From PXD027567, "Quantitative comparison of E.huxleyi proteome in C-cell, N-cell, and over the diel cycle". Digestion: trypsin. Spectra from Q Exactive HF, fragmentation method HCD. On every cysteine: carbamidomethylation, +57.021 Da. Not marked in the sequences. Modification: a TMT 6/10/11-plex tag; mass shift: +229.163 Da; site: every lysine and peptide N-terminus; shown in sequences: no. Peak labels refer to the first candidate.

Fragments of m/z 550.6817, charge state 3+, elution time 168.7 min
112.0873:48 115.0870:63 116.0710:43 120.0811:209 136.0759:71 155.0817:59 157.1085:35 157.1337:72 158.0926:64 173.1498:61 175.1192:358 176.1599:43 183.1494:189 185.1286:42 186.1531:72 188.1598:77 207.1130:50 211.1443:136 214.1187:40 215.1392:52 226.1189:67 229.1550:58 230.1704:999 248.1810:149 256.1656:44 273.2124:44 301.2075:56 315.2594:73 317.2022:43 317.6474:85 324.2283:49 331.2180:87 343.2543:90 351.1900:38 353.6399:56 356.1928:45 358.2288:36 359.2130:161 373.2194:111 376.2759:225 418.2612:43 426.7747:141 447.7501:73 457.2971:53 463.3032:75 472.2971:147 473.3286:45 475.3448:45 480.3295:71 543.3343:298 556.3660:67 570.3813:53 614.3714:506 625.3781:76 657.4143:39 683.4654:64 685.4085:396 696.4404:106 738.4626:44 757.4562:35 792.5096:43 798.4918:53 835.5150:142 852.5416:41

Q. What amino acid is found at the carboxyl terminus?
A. R, arginine.

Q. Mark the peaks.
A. 175.1192 -> y(1) +R; 373.2194 -> y(3) +PT; 852.5416 -> y(7); 426.7747 -> y(7)^2; 359.2130 -> b(1) +E; 472.2971 -> b(2) +L; 543.3343 -> b(3) +A; 614.3714 -> b(4) +A; 685.4085 -> b(5) +A; 798.4918 -> b(6) +I; 738.4626 -> b(12)^2; 157.1085 -> y(1)-H2O; 158.0926 -> y(1)-NH3; 356.1928 -> y(3)-NH3; 625.3781 -> y(5)-NH3; 835.5150 -> y(7)-NH3; 418.2612 -> y(7)-NH3^2; 331.2180 -> a(1); 657.4143 -> a(5); 214.1187 -> int(AAA); 256.1656 -> int(LAA); 324.2283 -> int(IPL); 480.3295 -> int(PLLR); 112.0873 -> imm. R-NH3; 230.1704 -> whole tag

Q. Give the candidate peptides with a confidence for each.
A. ELAAAIPLLRPTR
Estimated probability: 99%

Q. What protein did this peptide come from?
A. Uncharacterized protein (EMIHUDRAFT_631960, R1DU51), residues 5 to 17.

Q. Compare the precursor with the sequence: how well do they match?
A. theoretical_mz=550.6803; error=+2.5 ppm.

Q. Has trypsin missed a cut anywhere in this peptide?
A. No, none.

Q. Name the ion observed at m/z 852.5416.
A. m/z 852.5416 is identified as y(7), representing the last 7 residues (PLLRPTR), charge 1+.